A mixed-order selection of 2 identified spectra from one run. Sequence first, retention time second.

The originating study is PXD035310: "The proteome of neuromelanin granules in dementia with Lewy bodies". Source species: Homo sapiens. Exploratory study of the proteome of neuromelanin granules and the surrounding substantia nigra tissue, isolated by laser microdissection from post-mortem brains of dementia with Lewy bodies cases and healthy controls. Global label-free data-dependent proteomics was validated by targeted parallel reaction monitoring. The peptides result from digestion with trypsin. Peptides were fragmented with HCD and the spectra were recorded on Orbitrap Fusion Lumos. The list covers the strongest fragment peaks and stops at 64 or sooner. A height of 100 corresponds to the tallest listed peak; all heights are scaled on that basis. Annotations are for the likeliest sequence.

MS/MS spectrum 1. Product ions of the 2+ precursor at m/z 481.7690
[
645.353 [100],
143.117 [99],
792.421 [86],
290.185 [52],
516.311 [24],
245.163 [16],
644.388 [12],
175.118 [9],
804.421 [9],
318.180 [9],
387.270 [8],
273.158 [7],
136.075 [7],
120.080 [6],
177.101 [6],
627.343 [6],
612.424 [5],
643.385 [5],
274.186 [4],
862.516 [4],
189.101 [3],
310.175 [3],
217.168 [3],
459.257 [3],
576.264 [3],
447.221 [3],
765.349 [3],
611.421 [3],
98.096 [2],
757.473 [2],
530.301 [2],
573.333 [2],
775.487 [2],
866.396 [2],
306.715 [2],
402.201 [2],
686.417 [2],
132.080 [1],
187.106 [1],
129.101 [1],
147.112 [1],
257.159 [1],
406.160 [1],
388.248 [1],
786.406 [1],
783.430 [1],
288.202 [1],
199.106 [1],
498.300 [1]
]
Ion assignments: 120.080 -> imm F; 143.117 -> a1; 175.118 -> y1; 257.159 -> y2-NH3; 274.186 -> y2; 290.185 -> a2; 318.180 -> b2; 387.270 -> y3; 406.160 -> int. FEE; 447.221 -> b3; 498.300 -> y4-H2O; 516.311 -> y4; 576.264 -> b4; 627.343 -> y5-H2O; 645.353 -> y5; 792.421 -> y6
Proposed peptide: [Carbamidomethyl]-LFEELVR
Estimated confidence: highly likely, 85%
Other candidates: nothing close
Recorded at 63.0 min

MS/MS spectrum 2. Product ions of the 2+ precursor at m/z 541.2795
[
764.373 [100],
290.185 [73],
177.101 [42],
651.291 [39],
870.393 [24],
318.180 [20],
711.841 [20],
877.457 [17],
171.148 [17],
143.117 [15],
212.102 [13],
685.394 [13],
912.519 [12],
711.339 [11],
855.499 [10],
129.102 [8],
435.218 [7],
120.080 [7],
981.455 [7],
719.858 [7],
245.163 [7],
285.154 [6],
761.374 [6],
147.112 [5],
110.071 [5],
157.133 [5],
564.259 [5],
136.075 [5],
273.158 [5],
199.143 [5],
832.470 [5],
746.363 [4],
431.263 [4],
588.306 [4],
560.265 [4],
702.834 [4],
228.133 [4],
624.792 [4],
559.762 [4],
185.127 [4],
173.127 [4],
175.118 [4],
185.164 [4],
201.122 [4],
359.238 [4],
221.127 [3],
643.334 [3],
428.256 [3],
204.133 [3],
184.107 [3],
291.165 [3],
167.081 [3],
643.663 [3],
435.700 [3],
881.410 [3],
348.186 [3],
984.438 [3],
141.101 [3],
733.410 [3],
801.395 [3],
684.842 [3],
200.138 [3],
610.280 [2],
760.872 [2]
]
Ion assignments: 120.080 -> imm F; 129.102 -> y1-H2O; 147.112 -> y1; 173.127 -> int. LS-CO; 177.101 -> a1; 201.122 -> int. LS; 204.133 -> y2; 290.185 -> a2; 291.165 -> y3; 318.180 -> b2; 348.186 -> y4; 431.263 -> b3; 435.218 -> y5; 564.259 -> y6; 651.291 -> y7; 746.363 -> y8-H2O; 764.373 -> y8; 877.457 -> y9
Proposed peptide: [Carbamidomethyl]-FLLSESGSGK
Estimated confidence: highly likely, 85%
Other candidates: nothing close
Recorded at 49.4 min